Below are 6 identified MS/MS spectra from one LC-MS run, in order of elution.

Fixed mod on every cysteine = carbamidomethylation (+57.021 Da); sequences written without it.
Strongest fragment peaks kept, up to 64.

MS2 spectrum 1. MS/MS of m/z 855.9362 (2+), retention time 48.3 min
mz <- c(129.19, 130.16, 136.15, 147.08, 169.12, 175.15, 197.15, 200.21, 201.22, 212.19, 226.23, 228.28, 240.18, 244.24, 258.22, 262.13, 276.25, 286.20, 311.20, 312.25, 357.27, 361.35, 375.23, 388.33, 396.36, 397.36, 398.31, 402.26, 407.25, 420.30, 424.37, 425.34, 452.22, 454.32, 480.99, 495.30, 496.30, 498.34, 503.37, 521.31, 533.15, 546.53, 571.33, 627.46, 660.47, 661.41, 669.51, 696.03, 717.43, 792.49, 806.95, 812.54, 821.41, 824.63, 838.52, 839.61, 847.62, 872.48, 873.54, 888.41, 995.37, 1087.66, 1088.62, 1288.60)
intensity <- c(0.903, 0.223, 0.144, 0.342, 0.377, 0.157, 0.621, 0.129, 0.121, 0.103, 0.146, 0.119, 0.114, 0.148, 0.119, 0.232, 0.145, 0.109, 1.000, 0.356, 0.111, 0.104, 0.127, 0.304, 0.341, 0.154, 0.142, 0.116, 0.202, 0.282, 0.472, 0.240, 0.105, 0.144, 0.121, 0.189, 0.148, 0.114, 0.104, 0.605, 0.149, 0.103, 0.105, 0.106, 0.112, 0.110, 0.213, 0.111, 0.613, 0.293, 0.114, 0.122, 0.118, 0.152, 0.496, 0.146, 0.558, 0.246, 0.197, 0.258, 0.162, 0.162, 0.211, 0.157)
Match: (+26.02)-VANLAESQPDREVEK
How sure: 90%
Runners-up: nothing close
Bond coverage: 10 of 14
Matched peaks: 147.08 (y1), 276.25 (y2), 375.23 (y3), 660.47 (y5), 872.48 (y7), 1087.66 (y9), 197.15 (b2), 311.20 (b3), 424.37 (b4), 495.30 (b5), 129.19 (y1-H2O), 357.27 (y3-H2O), 407.25 (b4-NH3), 821.41 (b8-H2O), 169.12 (a2), 396.36 (a4)

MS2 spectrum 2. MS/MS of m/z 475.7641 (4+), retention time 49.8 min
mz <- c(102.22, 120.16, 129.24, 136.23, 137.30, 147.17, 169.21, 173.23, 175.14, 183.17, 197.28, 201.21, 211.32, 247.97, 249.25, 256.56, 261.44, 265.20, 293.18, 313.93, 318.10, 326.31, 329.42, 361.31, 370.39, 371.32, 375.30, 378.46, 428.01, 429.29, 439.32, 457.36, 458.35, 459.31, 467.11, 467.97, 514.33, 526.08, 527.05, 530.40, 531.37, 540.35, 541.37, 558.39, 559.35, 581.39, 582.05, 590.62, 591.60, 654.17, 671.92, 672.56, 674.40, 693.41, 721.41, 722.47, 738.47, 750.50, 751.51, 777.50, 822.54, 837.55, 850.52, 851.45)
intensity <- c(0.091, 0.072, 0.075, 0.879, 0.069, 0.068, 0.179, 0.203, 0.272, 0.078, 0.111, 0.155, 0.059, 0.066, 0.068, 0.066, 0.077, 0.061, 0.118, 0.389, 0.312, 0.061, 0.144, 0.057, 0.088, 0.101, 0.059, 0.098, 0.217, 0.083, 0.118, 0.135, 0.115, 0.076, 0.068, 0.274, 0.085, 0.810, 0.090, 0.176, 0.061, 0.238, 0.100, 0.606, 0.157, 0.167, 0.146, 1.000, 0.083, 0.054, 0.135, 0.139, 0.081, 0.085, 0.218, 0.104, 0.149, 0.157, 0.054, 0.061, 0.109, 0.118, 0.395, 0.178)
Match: RVGGSTYQ(+0.98)VPVEVRPVR
How sure: 98%
Runners-up: nothing close
Bond coverage: 11 of 16
Matched peaks: 175.14 (y1), 371.32 (y3), 313.93 (y5++), 378.46 (y6++), 428.01 (y7++), 318.10 (y8+++), 526.08 (y9++), 590.62 (y10++), 671.92 (y11++), 370.39 (b4), 457.36 (b5), 558.39 (b6), 721.41 (b7), 361.31 (b7++), 850.52 (b8), 738.47 (y6-NH3), 837.55 (y7-NH3), 439.32 (b5-H2O), 540.35 (b6-H2O), 429.29 (a5), 693.41 (a7), 530.40 (a6 or y14+++), 136.23 (immonium Y), 559.35 (b6 isotope), 851.45 (b8 isotope)

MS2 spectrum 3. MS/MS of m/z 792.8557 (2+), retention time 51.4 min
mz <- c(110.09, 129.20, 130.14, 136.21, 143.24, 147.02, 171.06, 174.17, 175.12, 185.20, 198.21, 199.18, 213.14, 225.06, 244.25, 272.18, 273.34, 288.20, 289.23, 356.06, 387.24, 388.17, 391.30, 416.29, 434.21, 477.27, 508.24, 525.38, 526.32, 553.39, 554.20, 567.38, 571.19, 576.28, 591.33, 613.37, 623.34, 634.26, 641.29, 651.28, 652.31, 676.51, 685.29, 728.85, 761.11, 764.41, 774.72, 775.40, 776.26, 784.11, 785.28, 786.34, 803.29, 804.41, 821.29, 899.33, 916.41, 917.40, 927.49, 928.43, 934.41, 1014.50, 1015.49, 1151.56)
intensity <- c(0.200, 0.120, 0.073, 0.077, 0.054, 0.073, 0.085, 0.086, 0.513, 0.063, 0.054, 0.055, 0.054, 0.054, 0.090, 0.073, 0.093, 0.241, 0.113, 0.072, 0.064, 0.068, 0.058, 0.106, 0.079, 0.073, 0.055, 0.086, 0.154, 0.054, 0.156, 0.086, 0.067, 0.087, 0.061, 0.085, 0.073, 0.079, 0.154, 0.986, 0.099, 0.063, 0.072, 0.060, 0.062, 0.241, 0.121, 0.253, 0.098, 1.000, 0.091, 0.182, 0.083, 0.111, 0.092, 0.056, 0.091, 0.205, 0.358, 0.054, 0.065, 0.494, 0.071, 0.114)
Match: QSW(+31.99)HSYIPYTDR
How sure: 90%
Runners-up: nothing close
Bond coverage: 9 of 11
Matched peaks: 175.12 (y1), 391.30 (y3), 651.28 (y5), 764.41 (y6), 927.49 (y7), 1014.50 (y8), 1151.56 (y9), 576.28 (y9++), 685.29 (y10++), 728.85 (y11++), 434.21 (b3), 571.19 (b4), 821.29 (b6), 934.41 (b7), 272.18 (y2-H2O), 634.26 (y5-NH3), 567.38 (y9-H2O++), 198.21 (b2-H2O), 199.18 (b2-NH3), 416.29 (b3-H2O), 641.29 (b5-NH3), 803.29 (b6-H2O), 916.41 (b7-H2O), 917.40 (b7-NH3), 554.20 (b4-NH3 or y4), 784.11 (parent-H2O++), 110.09 (immonium H), 136.21 (immonium Y), 652.31 (y5 isotope), 928.43 (y7 isotope), 1015.49 (y8 isotope)

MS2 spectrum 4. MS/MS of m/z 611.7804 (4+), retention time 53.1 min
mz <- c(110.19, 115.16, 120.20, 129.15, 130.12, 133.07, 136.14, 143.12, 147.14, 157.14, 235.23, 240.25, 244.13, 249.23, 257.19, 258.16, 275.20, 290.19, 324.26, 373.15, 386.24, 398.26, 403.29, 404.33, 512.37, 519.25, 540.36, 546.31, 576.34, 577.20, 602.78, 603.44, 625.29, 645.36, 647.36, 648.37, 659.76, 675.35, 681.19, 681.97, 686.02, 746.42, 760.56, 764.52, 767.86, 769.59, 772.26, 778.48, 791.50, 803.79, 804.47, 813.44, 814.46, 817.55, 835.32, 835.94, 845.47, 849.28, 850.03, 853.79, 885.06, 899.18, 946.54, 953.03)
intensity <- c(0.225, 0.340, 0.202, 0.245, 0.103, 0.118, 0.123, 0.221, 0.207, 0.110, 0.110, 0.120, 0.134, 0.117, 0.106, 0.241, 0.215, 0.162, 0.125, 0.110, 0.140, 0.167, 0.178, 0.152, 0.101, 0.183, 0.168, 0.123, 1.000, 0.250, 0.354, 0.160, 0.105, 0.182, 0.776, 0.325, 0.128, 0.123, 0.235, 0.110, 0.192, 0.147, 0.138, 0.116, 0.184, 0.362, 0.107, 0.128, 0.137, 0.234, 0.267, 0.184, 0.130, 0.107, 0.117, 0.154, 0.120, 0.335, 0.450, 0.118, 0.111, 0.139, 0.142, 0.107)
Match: AAFLHASDIM(+15.99)PHTECVAGDEQK picked at isotope +1
How sure: 99%
Runners-up: nothing close
Bond coverage: 13 of 21
Matched peaks: 147.14 (y1), 275.20 (y2), 519.25 (y4), 576.34 (y5), 647.36 (y6), 324.26 (y6++), 746.42 (y7), 686.02 (y12++), 143.12 (b2), 290.19 (b3), 403.29 (b4), 540.36 (b5), 813.44 (b8), 769.59 (b14++), 849.28 (b15++), 899.18 (b16++), 129.15 (y1-H2O), 257.19 (y2-H2O), 258.16 (y2-NH3), 645.36 (b12-H2O++), 115.16 (a2), 512.37 (a5), 110.19 (immonium H), 120.20 (immonium F), 577.20 (y5 isotope), 648.37 (y6 isotope)

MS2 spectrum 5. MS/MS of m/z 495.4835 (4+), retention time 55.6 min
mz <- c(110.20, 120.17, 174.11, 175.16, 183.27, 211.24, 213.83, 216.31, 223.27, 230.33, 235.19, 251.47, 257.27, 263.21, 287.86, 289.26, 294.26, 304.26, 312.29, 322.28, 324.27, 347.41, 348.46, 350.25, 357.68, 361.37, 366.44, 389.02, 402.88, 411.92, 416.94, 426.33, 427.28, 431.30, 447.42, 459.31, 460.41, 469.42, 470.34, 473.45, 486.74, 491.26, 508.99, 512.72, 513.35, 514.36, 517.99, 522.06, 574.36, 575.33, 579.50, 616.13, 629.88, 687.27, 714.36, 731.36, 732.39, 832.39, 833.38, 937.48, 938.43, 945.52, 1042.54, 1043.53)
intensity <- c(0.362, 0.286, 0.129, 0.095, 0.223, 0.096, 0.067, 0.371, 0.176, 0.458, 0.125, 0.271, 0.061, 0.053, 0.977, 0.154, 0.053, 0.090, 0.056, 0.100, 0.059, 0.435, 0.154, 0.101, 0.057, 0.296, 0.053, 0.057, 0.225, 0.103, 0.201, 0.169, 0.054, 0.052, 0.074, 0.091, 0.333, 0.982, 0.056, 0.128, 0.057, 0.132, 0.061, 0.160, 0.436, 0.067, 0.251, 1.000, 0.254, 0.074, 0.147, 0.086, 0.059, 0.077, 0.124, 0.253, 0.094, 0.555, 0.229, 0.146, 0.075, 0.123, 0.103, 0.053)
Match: HIAHDFTDPLTW(+31.99)SHNR
How sure: 90%
Runners-up: nothing close
Bond coverage: 13 of 15
Matched peaks: 175.16 (y1), 289.26 (y2), 426.33 (y3), 213.83 (y3++), 513.35 (y4), 257.27 (y4++), 731.36 (y5), 366.44 (y5++), 832.39 (y6), 945.52 (y7), 473.45 (y7++), 1042.54 (y8), 522.06 (y8++), 579.50 (y9++), 629.88 (y10++), 322.28 (b3), 459.31 (b4), 230.33 (b4++), 574.36 (b5), 287.86 (b5++), 361.37 (b6++), 411.92 (b7++), 937.48 (b8), 469.42 (b8++), 517.99 (b9++), 714.36 (y5-NH3), 304.26 (b3-H2O), 460.41 (b8-H2O++), 508.99 (b9-H2O++), 223.27 (a2), 294.26 (a3), 431.30 (a4), 416.94 (y6++ or b11+++), 491.26 (parent-H2O++++), 110.20 (immonium H), 120.17 (immonium F), 427.28 (y3 isotope), 514.36 (y4 isotope), 575.33 (b5 isotope), 732.39 (y5 isotope), 833.38 (y6 isotope), 938.43 (b8 isotope), 1043.53 (y8 isotope)

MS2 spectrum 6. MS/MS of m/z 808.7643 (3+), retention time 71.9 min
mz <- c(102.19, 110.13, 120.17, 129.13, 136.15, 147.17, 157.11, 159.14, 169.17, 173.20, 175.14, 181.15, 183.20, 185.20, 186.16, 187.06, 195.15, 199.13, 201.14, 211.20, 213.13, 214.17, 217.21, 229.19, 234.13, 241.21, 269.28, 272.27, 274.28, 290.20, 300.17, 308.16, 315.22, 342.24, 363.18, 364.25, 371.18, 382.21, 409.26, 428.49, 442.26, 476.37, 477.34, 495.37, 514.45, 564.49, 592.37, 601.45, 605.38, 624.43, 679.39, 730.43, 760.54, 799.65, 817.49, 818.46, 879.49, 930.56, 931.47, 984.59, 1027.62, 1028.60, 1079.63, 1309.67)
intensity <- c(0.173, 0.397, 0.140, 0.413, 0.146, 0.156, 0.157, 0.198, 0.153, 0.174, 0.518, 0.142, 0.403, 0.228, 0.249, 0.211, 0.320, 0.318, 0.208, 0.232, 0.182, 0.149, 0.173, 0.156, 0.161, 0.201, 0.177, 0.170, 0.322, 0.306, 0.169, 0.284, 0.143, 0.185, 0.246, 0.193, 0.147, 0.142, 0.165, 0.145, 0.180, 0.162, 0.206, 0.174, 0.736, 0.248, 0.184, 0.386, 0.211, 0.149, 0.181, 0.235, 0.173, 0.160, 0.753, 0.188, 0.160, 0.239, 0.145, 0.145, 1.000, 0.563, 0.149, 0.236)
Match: LDLLHSVTAESETPLSEGQLKR picked at isotope +1
How sure: 99%
Runners-up: nothing close
Bond coverage: 12 of 21
Matched peaks: 175.14 (y1), 601.45 (y5), 730.43 (y6), 817.49 (y7), 409.26 (y7++), 930.56 (y8), 1027.62 (y9), 514.45 (y9++), 229.19 (b2), 342.24 (b3), 592.37 (b5), 679.39 (b6), 879.49 (b8), 1079.63 (b10), 157.11 (y1-H2O), 211.20 (b2-H2O), 760.54 (b7-H2O), 201.14 (a2), 110.13 (immonium H), 818.46 (y7 isotope), 931.47 (y8 isotope), 1028.60 (y9 isotope)

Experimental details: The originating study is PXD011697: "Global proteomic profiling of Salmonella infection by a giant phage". The sample: organism: Salmonella enterica serovar Typhimurium; material: cells; medium: M9CA medium with glucose. Proteins were proteolysed with trypsin. The instrument in this experiment was Orbitrap Fusion Lumos. MS2 resolution: low (0.5 m/z tolerance).